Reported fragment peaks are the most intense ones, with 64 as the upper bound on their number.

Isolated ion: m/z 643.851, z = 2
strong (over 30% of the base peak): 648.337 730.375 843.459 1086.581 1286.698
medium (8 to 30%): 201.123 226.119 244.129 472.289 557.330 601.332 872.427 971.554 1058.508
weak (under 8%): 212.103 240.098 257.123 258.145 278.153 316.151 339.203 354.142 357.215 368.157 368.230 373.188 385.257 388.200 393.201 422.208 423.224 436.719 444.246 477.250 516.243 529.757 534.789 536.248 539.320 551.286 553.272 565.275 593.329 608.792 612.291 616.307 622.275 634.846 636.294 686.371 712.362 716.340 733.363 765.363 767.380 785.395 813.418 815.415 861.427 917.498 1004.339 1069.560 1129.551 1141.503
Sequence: TVDKLEESPLR
Assignment confidence: confident
Competing matches: n/a
PTMs: none; Theoretical neutral mass: 1285.6878 Da; Protein match: Acetyl-CoA carboxylase (ACC1, Q00955); Protein positions: 37-47; Cleavage: one end was not made by the enzyme
Fragment matches: 385.257 (y3 +PLR), 472.289 (y4 +S), 601.332 (y5 +E), 730.375 (y6 +E), 843.459 (y7 +L), 971.554 (y8 +K), 1086.581 (y9 +D), 593.329 (y10^2+ +V), 201.123 (b2 +TV), 316.151 (b3 +D), 444.246 (b4 +K), 557.330 (b5 +L), 686.371 (b6 +E), 815.415 (b7 +E), 368.230 (y3-NH3), 712.362 (y6-H2O), 1069.560 (y9-NH3), 534.789 (y9-H2O^2+), 539.320 (b5-H2O), 634.846 (prec-H2O^2+), 1286.698 (prec), 244.129 (internal-DK), 357.215 (internal-DKL)

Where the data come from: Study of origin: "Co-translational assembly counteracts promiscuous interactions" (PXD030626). The sample derives from Saccharomyces cerevisiae. Protein cleavage by trypsin. For these measurements the instrument was Orbitrap Fusion Lumos. Peaks come from MaxQuant's processed lists, in which most multiply charged fragments are given as 1+.